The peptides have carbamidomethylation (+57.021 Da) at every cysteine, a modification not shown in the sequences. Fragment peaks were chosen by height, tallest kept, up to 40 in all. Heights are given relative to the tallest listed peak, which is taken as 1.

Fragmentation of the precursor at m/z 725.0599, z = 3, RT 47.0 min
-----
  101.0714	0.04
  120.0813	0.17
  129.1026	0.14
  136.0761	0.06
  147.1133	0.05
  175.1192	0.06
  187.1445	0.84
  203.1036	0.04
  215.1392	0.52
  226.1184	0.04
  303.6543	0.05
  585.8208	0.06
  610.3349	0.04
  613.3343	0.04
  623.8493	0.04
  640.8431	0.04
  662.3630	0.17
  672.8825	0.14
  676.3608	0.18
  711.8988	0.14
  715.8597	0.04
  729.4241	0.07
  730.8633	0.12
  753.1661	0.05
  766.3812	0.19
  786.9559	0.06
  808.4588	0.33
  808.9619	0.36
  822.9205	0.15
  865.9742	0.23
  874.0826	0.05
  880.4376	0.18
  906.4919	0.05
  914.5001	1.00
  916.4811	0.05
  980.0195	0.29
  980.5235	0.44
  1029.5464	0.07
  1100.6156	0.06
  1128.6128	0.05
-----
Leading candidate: TIMPDGTIVTTVTTVQSRPR (0.90)
PTMs: none
Precursor mass error: +0.3 ppm
Explained intensity: 65%
Bond coverage: 7 of 19
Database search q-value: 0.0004
Order not shown by the fragments: T1-I2, G6-T7, V9-P19
Peak assignments: y1 175.1192, y12^2 672.8825, y13^2 729.4241, y15^2 808.4588, y16^2 865.9742, y17^2 914.5001, y18^2 980.0195, b2 215.1392, a2 187.1445, TT internal 203.1036, imm Q 101.0714, y15^2 13C 808.9619, y18^2 13C 980.5235

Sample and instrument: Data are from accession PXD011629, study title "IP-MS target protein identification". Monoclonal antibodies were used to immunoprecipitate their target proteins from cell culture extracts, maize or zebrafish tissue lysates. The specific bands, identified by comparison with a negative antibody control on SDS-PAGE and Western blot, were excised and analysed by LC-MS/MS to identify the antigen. Sample conditions: material: SDS-PAGE gel band of immunoprecipitate; treatment: immunoprecipitation with monoclonal antibody; extract: antibody pull-down, in-gel digest. The protein sample was treated with trypsin for digestion. How were the ions fragmented? By HCD.